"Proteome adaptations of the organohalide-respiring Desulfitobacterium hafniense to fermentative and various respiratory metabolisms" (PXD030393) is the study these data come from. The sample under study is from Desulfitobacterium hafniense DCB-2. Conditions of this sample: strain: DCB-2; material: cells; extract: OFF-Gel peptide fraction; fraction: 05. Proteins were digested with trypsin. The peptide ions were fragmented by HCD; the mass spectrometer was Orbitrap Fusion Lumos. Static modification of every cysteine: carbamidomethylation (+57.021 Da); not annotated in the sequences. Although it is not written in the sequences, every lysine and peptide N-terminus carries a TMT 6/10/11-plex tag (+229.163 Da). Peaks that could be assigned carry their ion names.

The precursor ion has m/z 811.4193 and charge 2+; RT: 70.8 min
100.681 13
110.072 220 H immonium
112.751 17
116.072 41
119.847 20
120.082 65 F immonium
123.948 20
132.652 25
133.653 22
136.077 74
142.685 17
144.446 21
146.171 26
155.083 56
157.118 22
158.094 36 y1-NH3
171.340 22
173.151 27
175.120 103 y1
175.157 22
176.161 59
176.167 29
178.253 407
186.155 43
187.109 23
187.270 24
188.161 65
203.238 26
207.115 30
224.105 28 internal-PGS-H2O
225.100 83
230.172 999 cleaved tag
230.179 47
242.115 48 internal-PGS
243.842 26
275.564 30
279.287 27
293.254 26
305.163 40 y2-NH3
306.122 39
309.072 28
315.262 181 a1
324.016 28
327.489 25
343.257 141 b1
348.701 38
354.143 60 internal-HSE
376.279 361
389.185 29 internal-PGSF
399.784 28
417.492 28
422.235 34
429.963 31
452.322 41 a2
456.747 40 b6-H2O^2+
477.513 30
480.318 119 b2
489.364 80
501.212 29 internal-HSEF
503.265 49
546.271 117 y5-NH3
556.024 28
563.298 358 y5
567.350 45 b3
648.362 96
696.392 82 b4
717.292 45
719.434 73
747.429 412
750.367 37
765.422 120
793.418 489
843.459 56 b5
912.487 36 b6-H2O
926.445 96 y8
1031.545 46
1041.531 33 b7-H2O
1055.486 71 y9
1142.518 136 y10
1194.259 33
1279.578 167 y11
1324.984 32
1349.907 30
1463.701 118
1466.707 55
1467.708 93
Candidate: IHSEFSEPGSFR, almost certain
Elemental formula: C70[13C]4H109N18[15N]O22
Intensity explained: 46%
Protein: Uroporphyrinogen decarboxylase (URO-D) domain-containing protein (Dhaf_2932, B8FYN2)
Location: 142-153
Neutral mass: 1620.824 Da